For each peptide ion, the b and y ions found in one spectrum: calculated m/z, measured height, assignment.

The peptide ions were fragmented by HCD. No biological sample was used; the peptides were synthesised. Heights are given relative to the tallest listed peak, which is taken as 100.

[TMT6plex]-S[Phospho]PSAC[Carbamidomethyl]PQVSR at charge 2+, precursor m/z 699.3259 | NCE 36
1001.483/100 = y(9)
175.119/47 = y(1)
397.169/47 = b(1)
586.331/27 = y(5)
746.361/14 = y(6)
812.321/13 = b(5)
817.398/13 = y(7)
904.431/12 = y(8)
262.151/10 = y(2)
652.290/6 = b(4)
361.219/5 = y(3)
1037.432/3 = b(7)

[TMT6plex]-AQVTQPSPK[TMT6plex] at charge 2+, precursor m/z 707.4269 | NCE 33
657.413/100 = y(4)
757.441/75 = b(5)
473.328/59 = y(2)
528.334/37 = b(3)
886.520/32 = y(6)
429.266/28 = b(2)
301.207/24 = b(1)
629.382/22 = b(4)
941.525/16 = b(7)
376.276/15 = y(1)
785.472/10 = y(5)
1113.646/10 = y(8)
985.588/9 = y(7)

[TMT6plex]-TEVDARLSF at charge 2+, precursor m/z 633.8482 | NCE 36
593.341/100 = y(5)
674.356/96 = b(4)
460.260/22 = b(2)
451.251/19 = b(6)++
559.329/15 = b(3)
745.393/11 = b(5)
253.118/10 = y(2)
807.436/8 = y(7)
166.086/7 = y(1)
331.218/7 = b(1)
551.309/7 = b(8)++
936.479/7 = y(8)
708.367/4 = y(6)
522.303/3 = y(4)
507.793/2 = b(7)++
366.202/1 = y(3)

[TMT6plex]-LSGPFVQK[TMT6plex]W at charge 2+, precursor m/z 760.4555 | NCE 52
487.308/100 = b(3)
343.254/97 = b(1)
430.286/77 = b(2)
731.429/36 = b(5)
584.361/23 = b(4)
562.355/19 = y(2)
690.414/10 = y(3)
830.497/10 = b(6)
958.556/5 = b(7)

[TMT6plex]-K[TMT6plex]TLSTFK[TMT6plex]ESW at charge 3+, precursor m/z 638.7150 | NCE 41
344.742/100 = b(2)++
444.800/94 = b(4)++
495.323/83 = b(5)++
401.284/76 = b(3)++
587.428/71 = b(1)
778.430/63 = y(4)
294.218/58 = b(1)++
1113.578/53 = y(7)
925.498/46 = y(5)
568.858/44 = b(6)++
688.476/44 = b(2)
888.592/43 = b(4)
989.640/39 = b(5)
205.097/38 = y(1)
1327.710/31 = y(9)
801.560/30 = b(3)
1026.546/28 = y(6)
1136.708/28 = b(6)
292.129/22 = y(2)
1226.662/21 = y(8)
747.487/10 = b(7)++